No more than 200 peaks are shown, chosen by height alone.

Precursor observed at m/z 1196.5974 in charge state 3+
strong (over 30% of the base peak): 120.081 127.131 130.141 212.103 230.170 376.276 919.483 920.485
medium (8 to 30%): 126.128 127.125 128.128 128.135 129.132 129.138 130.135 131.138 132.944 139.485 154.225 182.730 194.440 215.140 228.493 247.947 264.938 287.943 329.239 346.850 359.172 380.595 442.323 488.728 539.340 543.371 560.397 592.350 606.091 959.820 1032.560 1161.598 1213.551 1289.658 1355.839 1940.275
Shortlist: {"[+229.1629]-VLTC[+57.0215]TDLEQGPNFFLDFENAQPTESEK[+229.1629]": 0.90}
Calculated mass: 3586.7543 Da
Matched intensity: 73%
Taxon: Mus musculus
Measured neutral mass: 3586.770 Da
Stretches of unproven order: C4-D6, G10-E24, S25-E26
What each peak is: b6 (919.48), b6 iso1 (920.49), whole tag (230.17), reporter (130.14), immonium F (120.08), reporter (127.13), internal-PN (212.10), y1 (376.28), reporter (129.14), reporter (130.14), reporter (128.14), y3 (592.35), b8 (1161.60), reporter (131.14), reporter (129.13), b3 (543.37), b9 (1289.66), b2 (442.32), b1 (329.24), reporter (128.13), reporter (126.13), b7 (1032.56), reporter (127.13), internal-PNF (359.17), internal-LT (215.14)

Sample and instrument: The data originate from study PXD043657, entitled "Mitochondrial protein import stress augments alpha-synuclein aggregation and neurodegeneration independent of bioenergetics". The sample was prepared from Mus musculus. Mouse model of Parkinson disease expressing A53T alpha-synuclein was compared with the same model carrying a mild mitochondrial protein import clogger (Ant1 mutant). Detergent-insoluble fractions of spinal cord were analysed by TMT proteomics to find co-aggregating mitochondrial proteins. Conditions of this sample: material: spinal cord, Triton X-100 insoluble fraction; extract: 0.5% Triton X-100 insoluble fraction. Proteolysis: trypsin. The mass spectrometer was Orbitrap Fusion Lumos.